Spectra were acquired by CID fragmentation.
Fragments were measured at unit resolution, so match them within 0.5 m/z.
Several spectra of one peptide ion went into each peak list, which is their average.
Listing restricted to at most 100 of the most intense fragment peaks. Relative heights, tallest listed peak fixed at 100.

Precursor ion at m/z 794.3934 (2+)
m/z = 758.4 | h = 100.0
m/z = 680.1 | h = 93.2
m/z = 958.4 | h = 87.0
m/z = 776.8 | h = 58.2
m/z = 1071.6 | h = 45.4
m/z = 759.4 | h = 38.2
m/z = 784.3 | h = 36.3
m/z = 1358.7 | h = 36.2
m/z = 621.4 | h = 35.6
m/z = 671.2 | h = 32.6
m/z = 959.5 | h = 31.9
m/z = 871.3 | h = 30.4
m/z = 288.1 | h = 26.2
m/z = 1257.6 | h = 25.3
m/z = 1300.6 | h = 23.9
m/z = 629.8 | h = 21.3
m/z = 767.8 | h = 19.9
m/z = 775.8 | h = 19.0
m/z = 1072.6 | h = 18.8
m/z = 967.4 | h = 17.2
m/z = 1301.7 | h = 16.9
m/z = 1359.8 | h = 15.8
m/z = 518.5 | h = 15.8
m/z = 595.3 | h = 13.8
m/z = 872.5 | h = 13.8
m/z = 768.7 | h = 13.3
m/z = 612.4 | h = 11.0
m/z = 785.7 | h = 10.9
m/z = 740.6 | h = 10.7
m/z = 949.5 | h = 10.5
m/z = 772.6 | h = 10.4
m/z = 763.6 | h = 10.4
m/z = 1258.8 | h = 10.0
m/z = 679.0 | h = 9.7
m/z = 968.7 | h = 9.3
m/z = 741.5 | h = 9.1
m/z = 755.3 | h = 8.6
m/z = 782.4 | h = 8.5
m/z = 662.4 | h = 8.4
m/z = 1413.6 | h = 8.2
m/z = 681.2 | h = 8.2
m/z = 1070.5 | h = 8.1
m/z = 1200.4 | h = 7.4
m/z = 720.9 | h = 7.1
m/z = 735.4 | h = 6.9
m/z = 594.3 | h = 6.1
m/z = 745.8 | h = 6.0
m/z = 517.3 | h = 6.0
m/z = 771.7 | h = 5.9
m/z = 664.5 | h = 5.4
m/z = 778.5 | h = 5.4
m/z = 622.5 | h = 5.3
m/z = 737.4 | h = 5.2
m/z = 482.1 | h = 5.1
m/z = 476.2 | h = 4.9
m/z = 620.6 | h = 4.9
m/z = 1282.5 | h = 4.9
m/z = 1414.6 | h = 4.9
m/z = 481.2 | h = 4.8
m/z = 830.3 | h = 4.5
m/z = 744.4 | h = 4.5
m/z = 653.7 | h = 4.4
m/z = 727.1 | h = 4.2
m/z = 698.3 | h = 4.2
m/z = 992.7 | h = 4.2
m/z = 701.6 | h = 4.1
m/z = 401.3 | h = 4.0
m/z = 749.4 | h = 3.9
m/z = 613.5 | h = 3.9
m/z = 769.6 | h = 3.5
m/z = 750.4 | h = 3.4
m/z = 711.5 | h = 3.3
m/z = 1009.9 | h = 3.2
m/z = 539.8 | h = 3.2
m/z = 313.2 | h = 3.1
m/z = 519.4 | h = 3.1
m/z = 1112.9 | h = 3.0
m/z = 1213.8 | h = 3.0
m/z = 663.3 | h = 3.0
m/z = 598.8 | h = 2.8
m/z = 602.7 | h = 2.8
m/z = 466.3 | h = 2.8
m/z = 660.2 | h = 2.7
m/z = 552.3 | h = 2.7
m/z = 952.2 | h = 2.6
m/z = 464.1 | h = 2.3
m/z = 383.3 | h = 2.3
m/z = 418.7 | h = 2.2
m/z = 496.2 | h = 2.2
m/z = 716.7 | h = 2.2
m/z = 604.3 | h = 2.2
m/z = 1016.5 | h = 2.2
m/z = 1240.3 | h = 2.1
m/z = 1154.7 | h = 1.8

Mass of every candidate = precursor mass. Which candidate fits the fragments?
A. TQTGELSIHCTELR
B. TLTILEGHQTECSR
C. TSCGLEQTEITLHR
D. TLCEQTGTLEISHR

The answer is A.

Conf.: secure, 99%
Matched peaks:
* 288.1 = y(2)
* 518.5 = y(4)
* 621.4 = y(5)
* 758.4 = y(6)
* 871.3 = y(7)
* 958.4 = y(8)
* 1071.6 = y(9)
* 1257.6 = y(11)
* 629.8 = y(11)++
* 1358.7 = y(12)
* 680.1 = y(12)++
* 517.3 = b(5)
* 830.3 = b(8)
* 967.4 = b(9)
* 1070.5 = b(10)
* 1300.6 = b(12)
* 1413.6 = b(13)
* 604.3 = y(5)-NH3
* 313.2 = b(3)-H2O
* 612.4 = b(6)-H2O
* 949.5 = b(9)-H2O
* 1154.7 = b(11)-NH3
* 1282.5 = b(12)-H2O
* 785.7 = precursor-H2O++
* 519.4 = y(4) isotope
* 613.5 = b(6)-H2O isotope
* 622.5 = y(5) isotope
* 759.4 = y(6) isotope
* 959.5 = y(8) isotope
* 1072.6 = y(9) isotope
* 1301.7 = b(12) isotope
* 1359.8 = y(12) isotope
* 1414.6 = b(13) isotope